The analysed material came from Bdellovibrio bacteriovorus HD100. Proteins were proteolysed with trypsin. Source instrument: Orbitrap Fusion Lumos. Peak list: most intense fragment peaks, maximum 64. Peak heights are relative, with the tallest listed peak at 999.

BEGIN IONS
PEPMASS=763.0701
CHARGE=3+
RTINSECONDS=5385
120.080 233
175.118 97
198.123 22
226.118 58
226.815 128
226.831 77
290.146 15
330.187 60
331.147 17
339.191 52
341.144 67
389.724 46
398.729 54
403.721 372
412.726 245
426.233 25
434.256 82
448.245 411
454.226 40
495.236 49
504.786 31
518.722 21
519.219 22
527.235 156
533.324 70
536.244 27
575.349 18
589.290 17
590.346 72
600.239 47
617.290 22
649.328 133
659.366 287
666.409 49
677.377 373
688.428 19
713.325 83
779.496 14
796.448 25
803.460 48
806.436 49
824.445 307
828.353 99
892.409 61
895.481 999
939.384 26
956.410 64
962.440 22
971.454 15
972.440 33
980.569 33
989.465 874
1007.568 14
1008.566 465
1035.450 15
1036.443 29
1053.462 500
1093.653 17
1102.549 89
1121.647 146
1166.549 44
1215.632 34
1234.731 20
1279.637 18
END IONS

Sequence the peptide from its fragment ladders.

The neutral mass calculated from the precursor m/z 763.0701 and charge 3+ is 2286.188 Da.

y ions: C-terminus first, starting mass water plus a proton (19.018):
y1 175.118: +156.100 = R
y2 290.146: +115.028 = D
y4 600.239: +310.093 = possibly M(+15.99) + Y (order not shown)
y5 713.325: +113.086 = L/I
y6 828.353: +115.028 = D
y7 956.410: +128.057 = Q
y8 1053.462: +97.052 = P
y9 1166.549: +113.087 = L/I
y10 1279.637: +113.088 = L/I
From the last y ion to the intact peptide (MH+): 1007.56 = residues left unassigned

Start at 1.007 (a proton) and follow the b series from the N-terminus:
b1 434.256: +433.249 = E with the terminal +304.21
b2 533.324: +99.068 = V
b3 590.346: +57.022 = G
b4 677.377: +87.031 = S
b5 824.445: +147.068 = F
b6 895.481: +71.036 = A
b7 1008.566: +113.085 = L/I
b8 1121.647: +113.081 = L/I
b9 1234.731: +113.084 = L/I

The steps fix (+304.21)-EVGSFALLLPQDL<310.093>DR, where a mass stands for residues that they leave open. L is written for L/I.

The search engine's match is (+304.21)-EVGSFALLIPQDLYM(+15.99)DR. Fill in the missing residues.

Gap 310.093 -> YM(+15.99) (310.099)
The peptide's calculated mass is 2286.189 Da.

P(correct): 99%
Peak identities: 120.080 = F immonium; 175.118 = y1+; 198.123 = int PQ-CO; 226.118 = int PQ; 290.146 = y2+; 341.144 = int PQD; 434.256 = b1+; 454.226 = int IPQD; 495.236 = y8-CH4SO++; 518.722 = y8-NH3++; 519.219 = y8-NH3++ iso1; 527.235 = y8++; 533.324 = b2+; 536.244 = y4-CH4SO+; 590.346 = b3+; 600.239 = y4+; 617.290 = int PQDLY; 649.328 = y5-CH4SO+; 659.366 = b4-H2O+; 677.377 = b4+; 713.325 = y5+; 796.448 = a5+; 806.436 = b5-H2O+; 824.445 = b5+; 828.353 = y6+; 892.409 = y7-CH4SO+; 895.481 = b6+; 939.384 = y7-NH3+; 956.410 = y7+; 980.569 = a7+; 989.465 = y8-CH4SO+; 1008.566 = b7+; 1035.450 = y8-H2O+; 1036.443 = y8-NH3+; 1053.462 = y8+; 1093.653 = a8+; 1102.549 = y9-CH4SO+; 1121.647 = b8+; 1166.549 = y9+; 1215.632 = y10-CH4SO+; 1234.731 = b9+; 1279.637 = y10+